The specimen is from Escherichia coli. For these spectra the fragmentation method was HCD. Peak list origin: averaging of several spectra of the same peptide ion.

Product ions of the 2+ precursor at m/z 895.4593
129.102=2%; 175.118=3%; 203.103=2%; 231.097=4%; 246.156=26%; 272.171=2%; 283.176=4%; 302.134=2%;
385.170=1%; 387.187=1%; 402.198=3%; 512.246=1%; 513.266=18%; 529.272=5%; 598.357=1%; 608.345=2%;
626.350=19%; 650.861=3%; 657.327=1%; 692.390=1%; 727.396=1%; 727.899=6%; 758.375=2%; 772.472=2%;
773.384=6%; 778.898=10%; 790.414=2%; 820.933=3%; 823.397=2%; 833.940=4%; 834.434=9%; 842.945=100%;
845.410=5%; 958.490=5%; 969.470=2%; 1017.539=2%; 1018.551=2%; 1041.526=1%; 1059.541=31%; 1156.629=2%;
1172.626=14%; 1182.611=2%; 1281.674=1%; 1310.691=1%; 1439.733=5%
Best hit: TEAM[Carbamidomethyl]KITLSTQPADAR
Confidence: high
Other candidates: none close
Elemental formula: C74H128N22O27S
Explained intensity: 33%
Backbone bonds with an ion: 12 of 15
Source protein: Peptidase B (pepB, P37095)
Protein positions: 2-17
Residues whose order the peaks leave open: T1-E2, P12-D14
Labelled peaks: 175.118 [y1+], 203.103 [a2+], 231.097 [b2+], 246.156 [y2+], 302.134 [b3+], 512.246 [y5-NH3+], 529.272 [y5+], 650.861 [y12++], 657.327 [y6+], 758.375 [y7+], 845.410 [y8+], 958.490 [y9+], 1041.526 [y10-H2O+], 1059.541 [y10+], 1172.626 [y11+]